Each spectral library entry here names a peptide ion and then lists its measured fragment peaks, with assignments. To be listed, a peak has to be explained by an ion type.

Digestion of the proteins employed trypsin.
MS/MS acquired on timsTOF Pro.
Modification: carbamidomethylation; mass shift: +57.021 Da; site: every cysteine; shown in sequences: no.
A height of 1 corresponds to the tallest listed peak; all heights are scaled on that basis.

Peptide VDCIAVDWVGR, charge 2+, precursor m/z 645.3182
274.1216 (0.037) (int(CI)); 331.2067 (0.056) (y3); 345.1567 (0.038) (int(CIA))
357.1836 (0.031) (y6-H2O 2+); 375.1344 (0.144) (b3); 517.2869 (0.218) (y4)
559.2526 (0.066) (b5); 615.2803 (0.059) (y5-NH3); 632.3168 (0.373) (y5)
731.3820 (0.212) (y6); 802.4199 (1.000) (y7); 915.5017 (0.274) (y8)
1075.5422 (0.133) (y9); 1190.5536 (0.071) (y10)
Est. probability: 99%

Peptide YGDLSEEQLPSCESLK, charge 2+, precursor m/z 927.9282
336.1212 (0.128) (b3); 347.2267 (0.041) (y3); 449.2062 (0.049) (b4)
536.2382 (0.032) (b5); 647.2776 (0.035) (b6-H2O); 651.3007 (0.030) (y11-H2O 2+)
665.2759 (0.107) (b6); 723.3367 (0.037) (y6); 794.3174 (0.120) (b7)
820.3844 (1.000) (y7); 837.3849 (0.033) (y15-H2O 2+); 922.3815 (0.238) (b8)
933.4698 (0.281) (y8); 1007.4608 (0.043) (a9); 1017.4459 (0.126) (b9-H2O)
1035.4614 (0.240) (b9); 1044.4969 (0.030) (y9-NH3); 1061.5269 (0.039) (y9)
1062.5298 (0.044) (y9 isotope); 1319.6144 (0.081) (y11); 1389.6318 (0.037) (y12-NH3)
1406.6492 (0.133) (y12); 1854.8419 (0.913) (prec)
Est. probability: 99%

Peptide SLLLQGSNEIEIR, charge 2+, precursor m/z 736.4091
288.2051 (0.075) (y2); 314.2079 (0.091) (b3); 386.2034 (0.088) (int(LQGS))
417.2513 (0.063) (y3); 523.2687 (0.060) (y9 2+); 530.3260 (0.162) (y4)
659.3691 (0.063) (y5); 773.4095 (0.342) (y6); 860.4357 (0.384) (y7)
899.4545 (0.094) (y8-H2O); 917.4661 (1.000) (y8); 1028.5067 (0.253) (y9-NH3)
1045.5269 (0.611) (y9); 1158.6086 (0.415) (y10)
Est. probability: 99%